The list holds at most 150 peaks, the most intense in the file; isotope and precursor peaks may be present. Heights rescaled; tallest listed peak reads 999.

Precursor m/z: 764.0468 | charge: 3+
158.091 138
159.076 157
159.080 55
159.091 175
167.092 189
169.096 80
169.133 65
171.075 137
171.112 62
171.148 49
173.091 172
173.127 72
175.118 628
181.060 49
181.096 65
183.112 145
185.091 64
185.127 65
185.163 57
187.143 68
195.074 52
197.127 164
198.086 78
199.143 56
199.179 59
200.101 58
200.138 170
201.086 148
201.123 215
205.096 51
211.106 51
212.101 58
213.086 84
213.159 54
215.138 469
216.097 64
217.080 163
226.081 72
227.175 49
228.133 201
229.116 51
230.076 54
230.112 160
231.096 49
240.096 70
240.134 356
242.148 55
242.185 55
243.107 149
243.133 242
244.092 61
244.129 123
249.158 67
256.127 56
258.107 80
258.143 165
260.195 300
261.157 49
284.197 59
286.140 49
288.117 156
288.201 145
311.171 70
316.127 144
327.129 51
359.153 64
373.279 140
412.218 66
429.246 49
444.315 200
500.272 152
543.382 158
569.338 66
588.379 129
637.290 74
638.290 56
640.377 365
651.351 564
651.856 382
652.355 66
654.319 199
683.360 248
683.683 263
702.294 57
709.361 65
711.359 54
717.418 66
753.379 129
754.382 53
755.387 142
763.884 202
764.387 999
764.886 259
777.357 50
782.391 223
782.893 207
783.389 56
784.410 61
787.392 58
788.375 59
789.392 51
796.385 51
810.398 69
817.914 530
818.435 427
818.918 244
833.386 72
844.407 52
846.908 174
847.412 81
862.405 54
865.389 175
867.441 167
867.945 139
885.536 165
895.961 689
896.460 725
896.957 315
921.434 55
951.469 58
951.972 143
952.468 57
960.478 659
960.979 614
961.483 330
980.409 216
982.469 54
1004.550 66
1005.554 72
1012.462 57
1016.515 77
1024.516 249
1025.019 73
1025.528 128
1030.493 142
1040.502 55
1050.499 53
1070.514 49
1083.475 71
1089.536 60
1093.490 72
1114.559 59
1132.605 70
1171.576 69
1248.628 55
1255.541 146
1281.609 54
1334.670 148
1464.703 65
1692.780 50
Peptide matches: {"IEQNITQESDQWTEATKLR": 0.99}
Calculated mass: 2289.1237 Da
Error: -2.2 ppm
Share of listed intensity explained: 24%
Bond coverage: 11 of 18
Source protein: Transmembrane protein (PTTT1_LOCUS9012, A0A8J9S1K7)
Residues: 125-143
Organism: Phaeodactylum tricornutum
Order not shown by the fragments: I1-E2, N4-I5, Q7-E8, S9-D10, W12-T13, A15-K17
What each peak is:
y1-NH3	158.091
imm. W	159.091
y1	175.118
y3-NH3²⁺	200.138
a2	215.138
b2	243.133
y2	288.201
TQE internal	359.153
y5	588.379
y6	717.418
y13-H2O²⁺	787.392
y13²⁺	796.385
b7-NH3	810.398
y14²⁺	846.908
y14²⁺ iso1	847.412
y16-H2O²⁺	951.469
y16-NH3²⁺	951.972
y16-NH3²⁺ iso1	952.468
y16²⁺	960.478
y16²⁺ iso1	960.979
y16²⁺ iso2	961.483
y8	1004.550
y8 iso1	1005.554
y17²⁺	1024.516
y17²⁺ iso1	1025.019
y17²⁺ iso2	1025.528
y9	1132.605
y11	1334.670

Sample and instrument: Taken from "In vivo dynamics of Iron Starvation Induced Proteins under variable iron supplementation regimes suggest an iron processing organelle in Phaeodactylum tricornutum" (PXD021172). Organism(s): Phaeodactylum tricornutum. Sample details: material: cells. Digestion of the proteins employed trypsin. Mass spectrometer used: Q Exactive Plus.